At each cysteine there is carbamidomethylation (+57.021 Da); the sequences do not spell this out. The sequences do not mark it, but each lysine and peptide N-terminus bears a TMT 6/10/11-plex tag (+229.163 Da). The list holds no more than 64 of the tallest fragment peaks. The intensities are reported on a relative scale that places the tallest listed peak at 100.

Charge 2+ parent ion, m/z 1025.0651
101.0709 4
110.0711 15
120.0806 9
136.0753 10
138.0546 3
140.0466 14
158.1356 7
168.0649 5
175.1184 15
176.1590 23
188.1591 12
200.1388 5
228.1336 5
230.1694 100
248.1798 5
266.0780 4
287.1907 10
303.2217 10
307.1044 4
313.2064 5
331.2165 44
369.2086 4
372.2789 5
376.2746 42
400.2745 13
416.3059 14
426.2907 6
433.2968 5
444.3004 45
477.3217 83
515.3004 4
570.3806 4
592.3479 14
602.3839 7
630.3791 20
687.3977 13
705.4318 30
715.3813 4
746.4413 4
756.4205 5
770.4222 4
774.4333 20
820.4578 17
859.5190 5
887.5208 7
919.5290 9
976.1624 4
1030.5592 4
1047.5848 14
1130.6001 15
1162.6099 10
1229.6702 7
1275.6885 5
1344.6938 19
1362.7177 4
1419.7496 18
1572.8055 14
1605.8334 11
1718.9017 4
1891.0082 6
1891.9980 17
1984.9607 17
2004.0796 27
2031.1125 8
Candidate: TIWGSIDQVDIDTK
Match probability: 99%
Close rivals: n/a
Modifications: only the fixed ones; Formula: C86[13C]8H151N19[15N]2O29; Explained intensity: 71%; Taxon: Nematostella vectensis; Observed mass: 2048.116 Da
Fragment assignments: imm(Q) at 101.0709 | QV-CO internal at 200.1388 | QV internal at 228.1336 | cleaved tag at 230.1694 | a1+ at 303.2217 | b1+ at 331.2165 | y1+ at 376.2746 | a2+ at 416.3059 | b2-H2O+ at 426.2907 | b2+ at 444.3004 | y2+ at 477.3217 | y3+ at 592.3479 | a3+ at 602.3839 | b3+ at 630.3791 | b4+ at 687.3977 | y4+ at 705.4318 | a5+ at 746.4413 | b5-H2O+ at 756.4205 | b5+ at 774.4333 | y5+ at 820.4578 | a6+ at 859.5190 | b6+ at 887.5208 | y6+ at 919.5290 | y7-NH3+ at 1030.5592 | y7+ at 1047.5848 | b8+ at 1130.6001 | y8+ at 1162.6099 | b9+ at 1229.6702 | y9+ at 1275.6885 | b10+ at 1344.6938 | y10+ at 1362.7177 | y11+ at 1419.7496 | b12+ at 1572.8055 | y12+ at 1605.8334 | y13+ at 1718.9017

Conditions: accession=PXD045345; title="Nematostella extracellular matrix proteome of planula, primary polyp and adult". The biological source of the sample is Nematostella vectensis. Sample details: material: decellularized mesoglea (extracellular matrix). Enzymatic digestion was performed using trypsin. Acquisition instrument: Q Exactive.